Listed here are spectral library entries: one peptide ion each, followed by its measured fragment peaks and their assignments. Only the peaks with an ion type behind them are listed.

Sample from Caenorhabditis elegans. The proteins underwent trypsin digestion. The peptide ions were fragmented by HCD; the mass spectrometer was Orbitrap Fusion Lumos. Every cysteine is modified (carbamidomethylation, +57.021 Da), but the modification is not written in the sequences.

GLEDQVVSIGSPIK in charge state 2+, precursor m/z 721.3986
{"mz": 129.102, "int": 76} "y1-H2O"
{"mz": 143.118, "int": 267} "a2"
{"mz": 147.113, "int": 81} "y1"
{"mz": 171.113, "int": 232} "b2"
{"mz": 183.150, "int": 62} "internal-PI-CO"
{"mz": 211.146, "int": 61} "internal-PI"
{"mz": 244.093, "int": 89} "internal-DQ"
{"mz": 260.195, "int": 53} "y2"
{"mz": 300.156, "int": 68} "b3"
{"mz": 343.163, "int": 53} "internal-DQV"
{"mz": 355.126, "int": 138} "internal-EDQ-H2O"
{"mz": 357.251, "int": 254} "y3"
{"mz": 373.139, "int": 86} "internal-EDQ"
{"mz": 415.183, "int": 107} "b4"
{"mz": 444.283, "int": 155} "y4"
{"mz": 483.298, "int": 65} "y5-H2O"
{"mz": 501.305, "int": 304} "y5"
{"mz": 543.240, "int": 57} "b5"
{"mz": 614.392, "int": 128} "y6"
{"mz": 624.302, "int": 64} "b6-H2O"
{"mz": 642.314, "int": 105} "b6"
{"mz": 701.422, "int": 609} "y7"
{"mz": 800.491, "int": 999} "y8"
{"mz": 899.559, "int": 423} "y9"
{"mz": 1027.618, "int": 188} "y10"
{"mz": 1142.643, "int": 312} "y11"
{"mz": 1271.684, "int": 168} "y12"
Assignment confidence: near certain, 99%

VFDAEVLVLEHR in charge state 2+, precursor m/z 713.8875
{"mz": 120.081, "int": 310} "imm. F"
{"mz": 158.093, "int": 467} "y1-NH3"
{"mz": 175.120, "int": 335} "y1"
{"mz": 219.150, "int": 505} "a2"
{"mz": 247.144, "int": 160} "b2"
{"mz": 312.179, "int": 227} "y2"
{"mz": 316.116, "int": 169} "internal-DAE"
{"mz": 362.174, "int": 393} "b3"
{"mz": 415.186, "int": 144} "internal-DAEV"
{"mz": 433.212, "int": 173} "b4"
{"mz": 441.223, "int": 218} "y3"
{"mz": 463.186, "int": 161} "internal-FDAE"
{"mz": 554.306, "int": 281} "y4"
{"mz": 562.253, "int": 169} "b5"
{"mz": 653.377, "int": 632} "y5"
{"mz": 766.462, "int": 962} "y6"
{"mz": 865.527, "int": 693} "y7"
{"mz": 994.574, "int": 408} "y8"
{"mz": 1065.605, "int": 379} "y9"
{"mz": 1180.635, "int": 999} "y10"
Assignment confidence: near certain, 99%